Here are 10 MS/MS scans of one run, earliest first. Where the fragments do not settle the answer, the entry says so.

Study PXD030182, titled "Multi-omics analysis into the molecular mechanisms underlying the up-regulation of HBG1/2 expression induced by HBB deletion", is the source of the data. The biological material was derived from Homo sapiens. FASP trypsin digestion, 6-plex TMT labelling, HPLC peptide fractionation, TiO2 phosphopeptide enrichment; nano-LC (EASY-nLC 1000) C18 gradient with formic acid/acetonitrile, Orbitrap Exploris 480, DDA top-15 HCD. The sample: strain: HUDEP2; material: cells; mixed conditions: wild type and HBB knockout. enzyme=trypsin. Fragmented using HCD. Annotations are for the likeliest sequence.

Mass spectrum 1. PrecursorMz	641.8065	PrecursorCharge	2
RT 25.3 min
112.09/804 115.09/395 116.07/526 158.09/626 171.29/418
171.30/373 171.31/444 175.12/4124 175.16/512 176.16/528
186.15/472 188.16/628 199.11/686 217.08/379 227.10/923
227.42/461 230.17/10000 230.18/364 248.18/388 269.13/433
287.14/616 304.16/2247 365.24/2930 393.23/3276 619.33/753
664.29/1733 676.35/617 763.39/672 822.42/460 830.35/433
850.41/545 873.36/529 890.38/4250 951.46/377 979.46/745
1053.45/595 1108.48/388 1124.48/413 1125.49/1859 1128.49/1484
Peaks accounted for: 175.12 (y_1 +R); 304.16 (y_2 +E); 664.29 (y_6); 890.38 (y_8 +PE); 393.23 (b_1 +[+229.1629]-Y); 619.33 (b_3 +PE); 676.35 (b_4 +G); 763.39 (b_5 +S); 850.41 (b_6 +S); 979.46 (b_7 +E); 158.09 (y_1-NH3); 287.14 (y_2-NH3); 873.36 (y_8-NH3); 365.24 (a_1); 822.42 (a_6); 951.46 (a_7); 199.11 (PE-CO internal); 217.08 (SE internal); 227.10 (PE internal); 112.09 (immonium R-NH3); 230.17 (tag ion)
Possible sequences:
1) [+229.1629]-YPEGSSEER 90%

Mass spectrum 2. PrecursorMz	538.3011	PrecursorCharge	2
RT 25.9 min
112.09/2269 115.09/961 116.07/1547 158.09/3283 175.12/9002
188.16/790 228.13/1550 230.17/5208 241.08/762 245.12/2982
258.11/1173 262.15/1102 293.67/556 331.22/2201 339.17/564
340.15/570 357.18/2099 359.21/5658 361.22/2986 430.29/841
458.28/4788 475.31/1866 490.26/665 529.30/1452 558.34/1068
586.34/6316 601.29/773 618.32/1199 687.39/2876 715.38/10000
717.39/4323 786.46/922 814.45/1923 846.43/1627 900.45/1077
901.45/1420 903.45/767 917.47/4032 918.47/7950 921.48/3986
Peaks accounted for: 175.12 (y_1 +R); 262.15 (y_2 +S); 361.22 (y_3 +V); 490.26 (y_4 +E); 618.32 (y_5 +Q); 717.39 (y_6 +V); 359.21 (b_1 +[+229.1629]-E); 458.28 (b_2 +V); 586.34 (b_3 +Q); 715.38 (b_4 +E); 814.45 (b_5 +V); 158.09 (y_1-NH3); 245.12 (y_2-NH3); 601.29 (y_5-NH3); 331.22 (a_1); 430.29 (a_2); 558.34 (a_3); 687.39 (a_4); 786.46 (a_5); 529.30 (precursor-H2O++); 228.13 (VQ internal); 258.11 (QE internal); 339.17 (VQE-H2O internal); 357.18 (VQE internal); 112.09 (immonium R-NH3); 230.17 (tag ion)
Possible sequences:
1) [+229.1629]-EVQEVSR 99%

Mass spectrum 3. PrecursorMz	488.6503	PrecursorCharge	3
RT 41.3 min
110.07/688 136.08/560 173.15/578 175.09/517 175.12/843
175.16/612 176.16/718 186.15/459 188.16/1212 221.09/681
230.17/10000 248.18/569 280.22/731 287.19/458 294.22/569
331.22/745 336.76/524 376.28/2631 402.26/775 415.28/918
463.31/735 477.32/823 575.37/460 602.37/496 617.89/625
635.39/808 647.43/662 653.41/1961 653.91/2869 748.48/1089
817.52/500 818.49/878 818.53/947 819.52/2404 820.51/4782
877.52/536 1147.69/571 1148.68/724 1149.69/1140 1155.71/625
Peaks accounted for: 376.28 (y_1 +K[+229.1629]); 477.32 (y_2 +T); 635.39 (y_4 +SA); 748.48 (y_5 +L); 877.52 (y_6 +E); 294.22 (b_1++ +[+229.1629]-K[+229.1629]); 415.28 (b_3++ +EL); 230.17 (tag ion)
Possible sequences:
1) [+229.1629]-K[+229.1629]ELSATK[+229.1629] 80%

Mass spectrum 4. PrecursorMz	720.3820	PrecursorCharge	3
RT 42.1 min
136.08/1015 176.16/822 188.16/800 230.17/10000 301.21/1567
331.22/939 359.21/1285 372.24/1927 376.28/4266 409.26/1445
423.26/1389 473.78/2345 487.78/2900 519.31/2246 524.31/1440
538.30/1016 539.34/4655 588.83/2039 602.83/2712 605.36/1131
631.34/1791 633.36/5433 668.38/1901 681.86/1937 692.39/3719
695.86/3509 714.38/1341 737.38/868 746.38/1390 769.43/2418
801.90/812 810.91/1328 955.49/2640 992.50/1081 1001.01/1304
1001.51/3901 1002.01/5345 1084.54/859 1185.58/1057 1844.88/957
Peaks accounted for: 376.28 (y_1 +K[+229.1629]); 539.34 (y_2 +Y); 668.38 (y_3 +E); 769.43 (y_4 +T); 955.49 (y_6 +GE); 1084.54 (y_7 +E); 1185.58 (y_8 +T); 359.21 (b_1 +[+229.1629]-E); 423.26 (b_3++ +K[+229.1629]E); 487.78 (b_4++ +E); 538.30 (b_5++ +T); 602.83 (b_6++ +E); 631.34 (b_7++ +G); 695.86 (b_8++ +E); 746.38 (b_9++ +T); 810.91 (b_10++ +E); 737.38 (b_9-H2O++); 801.90 (b_10-H2O++); 331.22 (a_1); 714.38 (precursor-H2O+++); 136.08 (immonium Y); 230.17 (tag ion)
Possible sequences:
1) [+229.1629]-EK[+229.1629]EETEGETEYK[+229.1629] 99%

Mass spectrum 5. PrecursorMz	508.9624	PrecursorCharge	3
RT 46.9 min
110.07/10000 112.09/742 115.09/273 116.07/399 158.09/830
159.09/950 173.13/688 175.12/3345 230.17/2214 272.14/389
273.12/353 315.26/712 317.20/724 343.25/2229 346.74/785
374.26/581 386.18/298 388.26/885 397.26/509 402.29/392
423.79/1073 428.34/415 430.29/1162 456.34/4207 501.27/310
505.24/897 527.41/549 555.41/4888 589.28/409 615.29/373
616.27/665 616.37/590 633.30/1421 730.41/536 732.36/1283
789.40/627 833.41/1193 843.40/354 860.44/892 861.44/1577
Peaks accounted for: 175.12 (y_1 +R); 505.24 (y_4 +SQD); 633.30 (y_5 +Q); 732.36 (y_6 +V); 833.41 (y_7 +T); 343.25 (b_1 +[+229.1629]-I); 456.34 (b_2 +I); 555.41 (b_3 +V); 346.74 (b_4++ +H); 397.26 (b_5++ +T); 158.09 (y_1-NH3); 272.14 (y_2-H2O); 273.12 (y_2-NH3); 615.29 (y_5-H2O); 616.27 (y_5-NH3); 388.26 (b_5-H2O++); 315.26 (a_1); 428.34 (a_2); 527.41 (a_3); 110.07 (immonium H); 112.09 (immonium R-NH3); 230.17 (tag ion)
Possible sequences:
1) [+229.1629]-IIVHTVQSQDR 99%

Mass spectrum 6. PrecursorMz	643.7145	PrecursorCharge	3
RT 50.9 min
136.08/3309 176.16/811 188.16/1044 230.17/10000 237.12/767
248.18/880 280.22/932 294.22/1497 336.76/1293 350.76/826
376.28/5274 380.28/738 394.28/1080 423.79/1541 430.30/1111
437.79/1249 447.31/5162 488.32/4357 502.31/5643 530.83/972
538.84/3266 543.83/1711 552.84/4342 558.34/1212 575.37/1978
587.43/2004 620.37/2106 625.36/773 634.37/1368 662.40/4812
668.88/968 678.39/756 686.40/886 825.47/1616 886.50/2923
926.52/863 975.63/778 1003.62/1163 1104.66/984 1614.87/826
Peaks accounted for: 376.28 (y_1 +K[+229.1629]); 447.31 (y_2 +A); 575.37 (y_3 +Q); 662.40 (y_4 +S); 825.47 (y_5 +Y); 926.52 (y_6 +T); 587.43 (b_1 +[+229.1629]-K[+229.1629]); 294.22 (b_1++); 350.76 (b_2++ +L); 394.28 (b_3++ +S); 437.79 (b_4++ +S); 1003.62 (b_5 +E); 502.31 (b_5++); 1104.66 (b_6 +T); 552.84 (b_6++); 634.37 (b_7++ +Y); 558.34 (y_3-NH3); 543.83 (b_6-H2O++); 625.36 (b_7-H2O++); 668.88 (b_8-H2O++); 975.63 (a_5); 136.08 (immonium Y); 230.17 (tag ion)
Possible sequences:
1) [+229.1629]-K[+229.1629]LSSETYSQAK[+229.1629] 99%

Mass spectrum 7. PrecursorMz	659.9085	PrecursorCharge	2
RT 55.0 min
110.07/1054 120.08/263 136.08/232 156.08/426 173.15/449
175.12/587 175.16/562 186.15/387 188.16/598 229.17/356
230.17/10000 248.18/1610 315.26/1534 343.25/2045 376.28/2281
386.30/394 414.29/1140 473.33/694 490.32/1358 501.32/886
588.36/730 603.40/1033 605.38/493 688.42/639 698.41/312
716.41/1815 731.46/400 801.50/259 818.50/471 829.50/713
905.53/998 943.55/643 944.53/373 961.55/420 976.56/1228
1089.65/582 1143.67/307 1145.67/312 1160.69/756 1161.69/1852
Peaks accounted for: 376.28 (y_1 +K[+229.1629]); 490.32 (y_2 +N); 603.40 (y_3 +I); 731.46 (y_4 +Q); 818.50 (y_5 +S); 905.53 (y_6 +S); 976.56 (y_7 +A); 343.25 (b_1 +[+229.1629]-L); 414.29 (b_2 +A); 501.32 (b_3 +S); 588.36 (b_4 +S); 716.41 (b_5 +Q); 829.50 (b_6 +I); 943.55 (b_7 +N); 698.41 (b_5-H2O); 315.26 (a_1); 386.30 (a_2); 473.33 (a_3); 688.42 (a_5); 801.50 (a_6); 230.17 (tag ion)
Possible sequences:
1) [+229.1629]-LASSQINK[+229.1629] 99%

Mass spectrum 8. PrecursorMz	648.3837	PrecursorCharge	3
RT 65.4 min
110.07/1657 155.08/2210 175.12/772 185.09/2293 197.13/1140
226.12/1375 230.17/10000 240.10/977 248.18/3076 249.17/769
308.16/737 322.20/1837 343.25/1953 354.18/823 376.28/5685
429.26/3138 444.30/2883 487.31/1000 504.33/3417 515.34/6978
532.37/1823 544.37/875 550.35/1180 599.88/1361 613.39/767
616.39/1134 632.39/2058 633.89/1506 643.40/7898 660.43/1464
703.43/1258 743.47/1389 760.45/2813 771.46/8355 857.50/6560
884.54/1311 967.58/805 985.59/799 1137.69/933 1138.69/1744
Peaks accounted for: 376.28 (y_1 +K[+229.1629]); 504.33 (y_2 +Q); 632.39 (y_3 +Q); 703.43 (y_4 +A); 760.45 (y_5 +G); 857.50 (y_6 +P); 429.26 (y_6++); 343.25 (b_1 +[+229.1629]-I); 444.30 (b_2 +T); 515.34 (b_3 +A); 643.40 (b_4 +Q); 771.46 (b_5 +Q); 884.54 (b_6 +I); 985.59 (b_7 +T); 487.31 (y_2-NH3); 967.58 (b_7-H2O); 743.47 (a_5); 155.08 (PG internal); 226.12 (PGA internal); 354.18 (PGAQ internal); 230.17 (tag ion)
Possible sequences:
1) [+229.1629]-ITAQQITTPGAQQK[+229.1629] 99%

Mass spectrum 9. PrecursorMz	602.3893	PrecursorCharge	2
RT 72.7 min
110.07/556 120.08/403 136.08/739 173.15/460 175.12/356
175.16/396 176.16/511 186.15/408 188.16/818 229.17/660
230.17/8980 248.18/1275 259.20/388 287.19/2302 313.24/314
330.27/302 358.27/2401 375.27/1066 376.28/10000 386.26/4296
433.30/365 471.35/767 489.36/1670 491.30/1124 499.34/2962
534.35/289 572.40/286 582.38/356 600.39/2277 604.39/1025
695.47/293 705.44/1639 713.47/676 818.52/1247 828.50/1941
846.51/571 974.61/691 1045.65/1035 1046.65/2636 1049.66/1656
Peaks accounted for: 376.28 (y_1 +K[+229.1629]); 491.30 (y_2 +D); 604.39 (y_3 +L); 705.44 (y_4 +T); 818.52 (y_5 +I); 287.19 (b_1 +[+229.1629]-G); 386.26 (b_2 +V); 499.34 (b_3 +I); 600.39 (b_4 +T); 713.47 (b_5 +L); 828.50 (b_6 +D); 582.38 (b_4-H2O); 695.47 (b_5-H2O); 259.20 (a_1); 358.27 (a_2); 471.35 (a_3); 572.40 (a_4); 230.17 (tag ion)
Possible sequences:
1) [+229.1629]-GVITLDK[+229.1629] 99%

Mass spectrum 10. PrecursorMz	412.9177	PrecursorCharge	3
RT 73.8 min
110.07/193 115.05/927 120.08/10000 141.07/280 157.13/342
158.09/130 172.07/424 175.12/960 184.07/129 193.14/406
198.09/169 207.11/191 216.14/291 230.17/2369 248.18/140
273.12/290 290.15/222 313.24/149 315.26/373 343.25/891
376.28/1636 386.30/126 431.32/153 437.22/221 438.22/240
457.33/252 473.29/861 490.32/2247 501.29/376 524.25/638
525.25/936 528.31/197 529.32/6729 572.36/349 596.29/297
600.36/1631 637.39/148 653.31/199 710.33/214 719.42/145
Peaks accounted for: 376.28 (y_1 +K[+229.1629]); 490.32 (y_2 +N); 637.39 (y_3 +F); 343.25 (b_1 +[+229.1629]-L); 529.32 (b_3 +AD); 600.36 (b_4 +A); 473.29 (y_2-NH3); 315.26 (a_1); 386.30 (a_2); 572.36 (a_4); 120.08 (immonium F); 230.17 (tag ion)
Possible sequences:
1) [+229.1629]-LADAFNK[+229.1629] 95%